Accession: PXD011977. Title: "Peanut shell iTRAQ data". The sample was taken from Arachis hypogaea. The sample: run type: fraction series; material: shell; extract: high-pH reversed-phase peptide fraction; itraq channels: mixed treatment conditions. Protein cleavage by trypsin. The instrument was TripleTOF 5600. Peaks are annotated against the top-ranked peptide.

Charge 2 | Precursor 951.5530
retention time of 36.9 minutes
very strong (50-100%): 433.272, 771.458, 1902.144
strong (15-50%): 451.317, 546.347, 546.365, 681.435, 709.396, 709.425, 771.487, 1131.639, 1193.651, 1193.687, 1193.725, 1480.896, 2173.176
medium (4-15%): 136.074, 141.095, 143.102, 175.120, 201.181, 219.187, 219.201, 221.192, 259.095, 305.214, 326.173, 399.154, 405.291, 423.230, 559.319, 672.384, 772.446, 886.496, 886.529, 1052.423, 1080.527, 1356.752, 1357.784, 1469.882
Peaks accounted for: 136.074 Imm-Y, 175.120 y1, 305.214 cleaved tag, 326.173 internal-PIN[Deamidated], 433.272 b1, 546.347 b2, 559.319 y5, 681.435 a3, 709.425 b3, 771.458 y7, 886.496 y8, 1131.639 b7, 1193.687 y11, 1356.752 y12
Assignment: [iTRAQ8plex]-QIYPPIN[Deamidated]VLPSLSR
Estimated probability: 99%
Not ruled out: none close
Chemical formula: C81[13C]7H144N21[15N]O24; Calculated monoisotopic mass: 1901.0929 Da; Cleavages seen: 7 of 13; Measured neutral mass: 1901.091 Da